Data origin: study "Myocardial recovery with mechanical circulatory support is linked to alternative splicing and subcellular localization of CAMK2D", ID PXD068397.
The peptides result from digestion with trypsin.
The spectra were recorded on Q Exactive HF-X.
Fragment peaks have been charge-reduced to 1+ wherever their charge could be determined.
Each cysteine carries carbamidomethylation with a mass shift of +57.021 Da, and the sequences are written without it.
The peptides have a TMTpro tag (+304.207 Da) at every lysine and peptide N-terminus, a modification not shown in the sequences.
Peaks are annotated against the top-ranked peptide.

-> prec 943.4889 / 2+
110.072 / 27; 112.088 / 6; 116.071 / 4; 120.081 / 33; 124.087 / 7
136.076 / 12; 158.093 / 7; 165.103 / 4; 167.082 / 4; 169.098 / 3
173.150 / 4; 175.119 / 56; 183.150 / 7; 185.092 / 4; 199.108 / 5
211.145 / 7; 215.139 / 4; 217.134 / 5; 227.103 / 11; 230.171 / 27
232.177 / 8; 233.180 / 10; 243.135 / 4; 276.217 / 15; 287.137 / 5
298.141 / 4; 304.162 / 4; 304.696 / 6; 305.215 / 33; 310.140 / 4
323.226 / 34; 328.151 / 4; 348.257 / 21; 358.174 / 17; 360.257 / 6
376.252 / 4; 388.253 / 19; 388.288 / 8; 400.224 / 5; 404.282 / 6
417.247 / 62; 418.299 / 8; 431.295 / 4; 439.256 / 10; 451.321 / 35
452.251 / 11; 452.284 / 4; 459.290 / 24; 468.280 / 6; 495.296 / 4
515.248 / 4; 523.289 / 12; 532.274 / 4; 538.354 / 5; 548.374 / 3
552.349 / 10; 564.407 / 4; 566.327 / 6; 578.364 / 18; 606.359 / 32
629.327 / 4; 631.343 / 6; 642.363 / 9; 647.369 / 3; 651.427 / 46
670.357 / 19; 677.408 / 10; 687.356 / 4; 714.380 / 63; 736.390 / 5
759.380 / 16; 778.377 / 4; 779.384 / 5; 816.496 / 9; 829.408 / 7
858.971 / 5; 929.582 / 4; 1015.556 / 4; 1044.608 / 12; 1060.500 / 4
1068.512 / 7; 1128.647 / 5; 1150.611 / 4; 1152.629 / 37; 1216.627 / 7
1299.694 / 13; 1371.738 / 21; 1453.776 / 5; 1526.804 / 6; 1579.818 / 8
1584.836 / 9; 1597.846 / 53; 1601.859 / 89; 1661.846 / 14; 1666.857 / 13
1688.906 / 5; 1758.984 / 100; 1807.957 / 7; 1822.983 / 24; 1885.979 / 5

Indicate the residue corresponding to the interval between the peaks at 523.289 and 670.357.
That is a gap of 147.068, so it matches phenylalanine (F) (residue mass 147.068).

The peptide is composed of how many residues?
Number of residues: 13.

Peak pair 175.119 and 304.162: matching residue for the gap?
The difference is 129.043, which corresponds to glutamate (E), residue mass 129.043.

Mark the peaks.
{"Imm-R-NH3": 112.09, "Imm-F": 120.08, "y1-NH3": 158.09, "y1": 175.12, "y2-NH3": 287.14, "y2": 304.16, "tag ion": 305.22, "y3-NH3": 400.22, "y3": 417.25, "b1": 452.25, "b2-CH4SO": 459.29, "a2": 495.30, "y4-NH3": 515.25, "b2": 523.29, "y4": 532.27, "b3-CH4SO": 606.36, "y5": 631.34, "a3": 642.36, "b3": 670.36, "y6-CH4SO": 714.38, "y6": 778.38, "b5-CH4SO": 816.50, "y7-CH4SO": 829.41, "b6-CH4SO": 929.58, "b7-CH4SO": 1044.61, "y10-CH4SO": 1152.63, "y10": 1216.63, "y11-CH4SO": 1299.69, "parent": 1885.98}

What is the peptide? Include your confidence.
M(ox)AFPLLDM(ox)VDLER (99%)